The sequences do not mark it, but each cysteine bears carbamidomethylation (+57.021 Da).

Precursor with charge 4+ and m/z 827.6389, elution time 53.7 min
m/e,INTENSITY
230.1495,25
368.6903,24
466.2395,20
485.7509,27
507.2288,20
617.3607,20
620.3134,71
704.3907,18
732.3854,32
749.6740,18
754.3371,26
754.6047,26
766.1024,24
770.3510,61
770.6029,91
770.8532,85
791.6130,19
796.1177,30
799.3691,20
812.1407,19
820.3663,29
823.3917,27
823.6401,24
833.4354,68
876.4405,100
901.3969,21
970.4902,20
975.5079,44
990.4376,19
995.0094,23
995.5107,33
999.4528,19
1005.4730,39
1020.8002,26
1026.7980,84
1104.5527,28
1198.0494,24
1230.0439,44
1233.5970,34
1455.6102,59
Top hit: KTPGSGAHLPN[+0.9840]GKAM[+15.9949]LEEEEDEHTDETLVR, 75%; anything else, 25%
Neutral mass: 3306.526 Da
What each peak is: 230.15 b2+, 368.69 b8++, 485.75 y8++, 507.23 int(PGSGAH), 617.36 y5+, 732.39 y6+, 749.67 y19+++, 770.35 y28++++, 770.60 y28++++ isotope, 770.85 y28++++ 2nd isotope, 820.37 y21+++, 833.44 y7+, 970.49 y8+, 1026.80 y28+++, 1198.05 y21-CH4SO++, 1230.04 y21++, 1455.61 y12-NH3+

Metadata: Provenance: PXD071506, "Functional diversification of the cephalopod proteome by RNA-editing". The study covers Homo sapiens and Doryteuthis pealeii. The digesting enzyme was trypsin. Acquired on Orbitrap Exploris 480 with HCD.